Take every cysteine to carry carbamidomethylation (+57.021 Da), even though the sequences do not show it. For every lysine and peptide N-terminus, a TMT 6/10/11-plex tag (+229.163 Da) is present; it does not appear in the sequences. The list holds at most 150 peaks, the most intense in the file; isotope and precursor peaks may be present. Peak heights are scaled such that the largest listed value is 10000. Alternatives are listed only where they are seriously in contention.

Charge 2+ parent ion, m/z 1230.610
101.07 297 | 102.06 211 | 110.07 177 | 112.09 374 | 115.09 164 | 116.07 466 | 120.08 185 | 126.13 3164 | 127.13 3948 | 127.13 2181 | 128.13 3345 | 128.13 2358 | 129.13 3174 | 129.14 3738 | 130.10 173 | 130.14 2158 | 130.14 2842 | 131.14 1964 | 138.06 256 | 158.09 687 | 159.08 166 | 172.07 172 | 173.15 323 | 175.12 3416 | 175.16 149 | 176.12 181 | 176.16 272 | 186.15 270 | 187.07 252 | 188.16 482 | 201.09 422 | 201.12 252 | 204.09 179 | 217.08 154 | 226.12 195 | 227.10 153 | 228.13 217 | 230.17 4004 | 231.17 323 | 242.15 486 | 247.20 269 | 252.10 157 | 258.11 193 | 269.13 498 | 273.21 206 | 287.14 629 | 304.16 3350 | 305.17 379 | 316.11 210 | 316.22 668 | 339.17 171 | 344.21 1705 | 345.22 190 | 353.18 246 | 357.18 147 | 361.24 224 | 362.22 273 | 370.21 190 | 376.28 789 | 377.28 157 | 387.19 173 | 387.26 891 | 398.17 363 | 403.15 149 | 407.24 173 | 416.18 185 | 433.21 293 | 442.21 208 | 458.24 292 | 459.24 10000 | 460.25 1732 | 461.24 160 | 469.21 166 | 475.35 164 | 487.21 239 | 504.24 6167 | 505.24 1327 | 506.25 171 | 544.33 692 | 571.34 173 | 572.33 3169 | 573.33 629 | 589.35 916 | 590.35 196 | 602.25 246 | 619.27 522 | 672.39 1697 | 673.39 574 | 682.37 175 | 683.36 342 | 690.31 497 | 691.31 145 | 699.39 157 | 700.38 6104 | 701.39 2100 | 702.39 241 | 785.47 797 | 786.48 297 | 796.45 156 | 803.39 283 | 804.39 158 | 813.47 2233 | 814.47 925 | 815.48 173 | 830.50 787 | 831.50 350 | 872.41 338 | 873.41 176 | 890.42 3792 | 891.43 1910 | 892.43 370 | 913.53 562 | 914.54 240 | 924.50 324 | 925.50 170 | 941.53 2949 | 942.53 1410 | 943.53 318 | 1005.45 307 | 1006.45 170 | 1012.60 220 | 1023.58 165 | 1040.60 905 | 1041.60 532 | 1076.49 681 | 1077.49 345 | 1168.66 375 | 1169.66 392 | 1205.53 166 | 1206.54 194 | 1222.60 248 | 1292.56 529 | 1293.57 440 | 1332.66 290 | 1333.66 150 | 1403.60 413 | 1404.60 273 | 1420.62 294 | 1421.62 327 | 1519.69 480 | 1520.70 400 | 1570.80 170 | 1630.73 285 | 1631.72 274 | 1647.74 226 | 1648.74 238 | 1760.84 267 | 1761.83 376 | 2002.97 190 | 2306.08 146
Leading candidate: NDLQLQVQSEADSLADAEER - confident
Modified residues: only the fixed ones; Chemical formula: C98[13C]4H167N28[15N]O41; Measured neutral mass: 2459.205 Da
Marked peaks:
175.12	y1 +R
304.16	y2 +E
433.21	y3 +E
504.24	y4 +A
619.27	y5 +D
690.31	y6 +A
803.39	y7 +L
890.42	y8 +S
1005.45	y9 +D
1076.49	y10 +A
1205.53	y11 +E
1292.56	y12 +S
1420.62	y13 +Q
1519.69	y14 +V
1647.74	y15 +Q
1760.84	y16 +L
344.21	b1 +N
459.24	b2 +D
572.33	b3 +L
700.38	b4 +Q
813.47	b5 +L
941.53	b6 +Q
1040.60	b7 +V
1168.66	b8 +Q
1570.80	b12
158.09	y1-NH3
287.14	y2-NH3
416.18	y3-NH3
487.21	y4-NH3
602.25	y5-NH3
872.41	y8-H2O
1403.60	y13-NH3
1630.73	y15-NH3
442.21	b2-NH3
682.37	b4-H2O
683.36	b4-NH3
796.45	b5-NH3
924.50	b6-NH3
1023.58	b7-NH3
316.22	a1
544.33	a3
672.39	a4
785.47	a5
913.53	a6
1012.60	a7
159.08	int. AD-CO
187.07	int. AD
201.09	int. EA
201.12	int. SL
217.08	int. SE
228.13	int. QV
242.15	int. LQ
258.11	int. ADA
316.11	int. EAD
357.18	int. DLQ
370.21	int. QLQ
387.19	int. ADSL
403.15	int. SEAD
101.07	immonium Q
102.06	immonium E
112.09	immonium R-NH3
230.17	cleaved tag
126.13	tag reporter
127.13	tag reporter
127.13	tag reporter
128.13	tag reporter
128.13	tag reporter
129.13	tag reporter
129.14	tag reporter
130.14	tag reporter
130.14	tag reporter
131.14	tag reporter
176.12	y1 13C
231.17	cleaved tag 13C
305.17	y2 13C
345.22	b1 13C
460.25	b2 13C
461.24	b2 13C2
505.24	y4 13C
506.25	y4 13C2
573.33	b3 13C
673.39	a4 13C
691.31	y6 13C
701.39	b4 13C
702.39	b4 13C2
786.48	a5 13C
804.39	y7 13C
814.47	b5 13C
815.48	b5 13C2
873.41	y8-H2O 13C
891.43	y8 13C
892.43	y8 13C2
914.54	a6 13C
925.50	b6-NH3 13C
942.53	b6 13C
943.53	b6 13C2
1006.45	y9 13C
1041.60	b7 13C
1077.49	y10 13C
1169.66	b8 13C
1206.54	y11 13C
1293.57	y12 13C
1404.60	y13-NH3 13C
1421.62	y13 13C
1520.70	y14 13C
1648.74	y15 13C
1761.83	y16 13C

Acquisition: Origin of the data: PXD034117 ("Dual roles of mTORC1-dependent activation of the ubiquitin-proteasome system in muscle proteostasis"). Sample origin: Mus musculus. Sample conditions: material: skeletal muscle. Enzymatic digestion was performed using trypsin. Mass spectrometer: Q Exactive HF.